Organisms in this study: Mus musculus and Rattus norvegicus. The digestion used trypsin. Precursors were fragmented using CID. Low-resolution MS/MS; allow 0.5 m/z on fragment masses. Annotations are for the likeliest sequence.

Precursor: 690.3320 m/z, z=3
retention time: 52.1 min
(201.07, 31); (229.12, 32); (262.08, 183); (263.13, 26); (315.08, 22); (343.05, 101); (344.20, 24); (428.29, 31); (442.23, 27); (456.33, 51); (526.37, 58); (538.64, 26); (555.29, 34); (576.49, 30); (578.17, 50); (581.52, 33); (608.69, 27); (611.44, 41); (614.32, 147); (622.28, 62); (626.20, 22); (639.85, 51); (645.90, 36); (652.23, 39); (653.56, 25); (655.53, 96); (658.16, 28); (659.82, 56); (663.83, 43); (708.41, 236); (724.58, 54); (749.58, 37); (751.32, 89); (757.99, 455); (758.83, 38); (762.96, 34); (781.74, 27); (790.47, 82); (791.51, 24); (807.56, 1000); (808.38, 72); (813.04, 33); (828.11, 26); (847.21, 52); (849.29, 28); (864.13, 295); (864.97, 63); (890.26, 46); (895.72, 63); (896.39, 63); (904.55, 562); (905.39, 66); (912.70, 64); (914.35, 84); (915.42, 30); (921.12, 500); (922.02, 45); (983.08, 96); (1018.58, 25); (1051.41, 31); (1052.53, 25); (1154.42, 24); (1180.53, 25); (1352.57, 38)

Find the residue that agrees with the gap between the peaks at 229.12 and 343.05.
With a residue mass of 114.04, asparagine (N) matches the gap of 113.93.

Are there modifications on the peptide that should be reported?
None.

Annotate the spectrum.
* 201.07 = a(2)
* 229.12 = b(2)
* 262.08 = y(2)
* 315.08 = a(3)
* 343.05 = b(3)
* 456.33 = b(4)
* 526.37 = y(8)++
* 555.29 = b(5)
* 614.32 = y(15)+++
* 622.28 = y(5)
* 639.85 = y(10)++
* 659.82 = b(11)++
* 708.41 = y(11)++
* 724.58 = b(12)++
* 751.32 = y(6)
* 757.99 = y(12)++
* 807.56 = y(13)++
* 864.13 = y(14)++
* 896.39 = y(7)-H2O
* 904.55 = b(15)++
* 914.35 = y(7)
* 915.42 = y(7) M+1
* 921.12 = y(15)++
* 1018.58 = b(9)
* 1051.41 = y(8)
* 1052.53 = y(8) M+1

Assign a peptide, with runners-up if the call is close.
DLNIVVHVQHYENMDSR (confidence 99%)

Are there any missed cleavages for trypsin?
There are none.

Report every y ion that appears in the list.
y2, y5, y6, y7, y8, y10, y11, y12, y13, y14 and y15.